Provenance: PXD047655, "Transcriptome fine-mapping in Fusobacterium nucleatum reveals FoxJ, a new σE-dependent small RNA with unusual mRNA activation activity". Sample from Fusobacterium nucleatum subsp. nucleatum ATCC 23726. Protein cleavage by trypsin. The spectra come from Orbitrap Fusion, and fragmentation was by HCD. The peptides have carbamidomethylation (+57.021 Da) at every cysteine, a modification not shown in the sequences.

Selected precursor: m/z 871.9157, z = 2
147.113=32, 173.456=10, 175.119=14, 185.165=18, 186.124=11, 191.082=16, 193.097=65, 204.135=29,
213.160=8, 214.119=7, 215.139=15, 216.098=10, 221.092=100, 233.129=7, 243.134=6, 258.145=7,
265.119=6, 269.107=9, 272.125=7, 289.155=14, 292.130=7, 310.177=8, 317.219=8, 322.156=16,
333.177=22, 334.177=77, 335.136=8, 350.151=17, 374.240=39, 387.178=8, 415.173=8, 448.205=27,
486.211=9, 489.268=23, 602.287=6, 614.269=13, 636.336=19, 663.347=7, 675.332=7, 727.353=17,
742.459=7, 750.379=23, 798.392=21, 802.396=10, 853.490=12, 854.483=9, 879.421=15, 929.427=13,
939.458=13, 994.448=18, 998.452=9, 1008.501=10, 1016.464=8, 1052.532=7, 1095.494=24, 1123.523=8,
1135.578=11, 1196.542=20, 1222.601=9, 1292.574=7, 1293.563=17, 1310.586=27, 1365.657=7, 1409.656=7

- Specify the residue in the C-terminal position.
  Lysine [K].

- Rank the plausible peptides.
  GYLVNTTDENFDGLGK (high, 99%)

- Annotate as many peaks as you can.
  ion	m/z
y1	147.113
y2	204.135
y3	317.219
y4	374.240
y5	489.268
y6	636.336
y7	750.379
y8	879.421
y9	994.448
y10	1095.494
y11	1196.542
y12	1310.586
y13	1409.656
b2	221.092
b3	334.177
y2-18	186.124
y12-18	1292.574
y12-17	1293.563
a2	193.097
int(LV-28)	185.165
int(LV)	213.160
int(VN)	214.119
int(NT)	216.098
Looks chimeric with: YGGHAQLAMSYTISPVHTVEYYK, 3+, precursor 872.42. Ions: y2 310.177, b4 415.173, b5 486.211, y4 602.287, b6 614.269, b7 727.353, b8 798.392, y6 802.396, b9 929.427, y7 939.458, b10 1016.464, y9 1135.578